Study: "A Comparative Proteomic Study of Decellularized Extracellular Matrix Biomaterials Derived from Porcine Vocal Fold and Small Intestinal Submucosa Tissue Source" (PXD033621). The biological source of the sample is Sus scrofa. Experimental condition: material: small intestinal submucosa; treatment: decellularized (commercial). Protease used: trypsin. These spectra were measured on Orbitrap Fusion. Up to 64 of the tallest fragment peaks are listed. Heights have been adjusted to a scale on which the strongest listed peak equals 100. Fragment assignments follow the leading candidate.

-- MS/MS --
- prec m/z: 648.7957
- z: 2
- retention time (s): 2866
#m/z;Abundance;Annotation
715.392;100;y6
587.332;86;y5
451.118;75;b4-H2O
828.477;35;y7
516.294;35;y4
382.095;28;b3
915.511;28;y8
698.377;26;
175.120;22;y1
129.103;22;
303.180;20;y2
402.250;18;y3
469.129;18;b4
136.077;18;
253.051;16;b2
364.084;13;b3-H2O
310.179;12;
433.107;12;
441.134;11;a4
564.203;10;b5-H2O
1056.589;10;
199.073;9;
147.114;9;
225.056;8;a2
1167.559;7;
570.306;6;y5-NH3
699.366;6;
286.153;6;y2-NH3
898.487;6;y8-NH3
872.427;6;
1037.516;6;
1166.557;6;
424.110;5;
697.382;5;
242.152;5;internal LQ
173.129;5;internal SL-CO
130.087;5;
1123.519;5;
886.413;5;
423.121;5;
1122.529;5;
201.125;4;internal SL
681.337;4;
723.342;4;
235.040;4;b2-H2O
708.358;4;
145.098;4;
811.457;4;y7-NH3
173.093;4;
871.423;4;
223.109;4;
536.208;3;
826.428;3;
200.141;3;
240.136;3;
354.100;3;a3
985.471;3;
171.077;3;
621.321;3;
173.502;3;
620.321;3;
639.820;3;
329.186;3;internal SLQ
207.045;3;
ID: C[Trioxidation]TESLQANVQR (prob. 85%); alternatively other (prob. 15%)
Mods: trioxidation on C1
Intensity explained: 70%
Backbone bonds with an ion: 9 of 10
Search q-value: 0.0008
Precursor neutral mass: 1295.577 Da